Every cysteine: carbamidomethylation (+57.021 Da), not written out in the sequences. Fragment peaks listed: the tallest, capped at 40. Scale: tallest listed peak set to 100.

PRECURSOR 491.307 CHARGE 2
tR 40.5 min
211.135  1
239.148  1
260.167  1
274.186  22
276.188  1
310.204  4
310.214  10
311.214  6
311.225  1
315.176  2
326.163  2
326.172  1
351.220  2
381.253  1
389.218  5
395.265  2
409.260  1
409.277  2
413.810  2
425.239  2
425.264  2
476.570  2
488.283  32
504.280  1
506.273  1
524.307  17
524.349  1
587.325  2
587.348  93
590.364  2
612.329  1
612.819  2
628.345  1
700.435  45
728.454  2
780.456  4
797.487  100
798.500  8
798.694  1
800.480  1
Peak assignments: y2 at 274.186; y3 at 389.218; y4 at 488.283; y5 at 587.348; y6 at 700.435; y7 at 797.487; b4 at 395.265; y7-NH3 at 780.456; int(PLV) at 310.214; int(PLVV) at 409.277; int(PLVVD) at 524.307
Best candidate: ALPLVVDVR
Probability correct: 99%
Could also be: n/a
Calculated monoisotopic mass: 980.6019 Da; Intensity explained: 85%; Backbone bonds with an ion: 6 of 8; Protein: Short chain dehydrogenase (CCNA_00405, A0A0H3C4I2); Position in protein: 63-71; Order not fixed by the main ion series: A1-L2, V8-R9

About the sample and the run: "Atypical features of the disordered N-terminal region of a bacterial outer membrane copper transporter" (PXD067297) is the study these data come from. Sample from Caulobacter vibrioides NA1000. Experimental condition: strain: NA1000; medium: PYE. The proteins were cleaved with trypsin. Recorded on timsTOF Pro.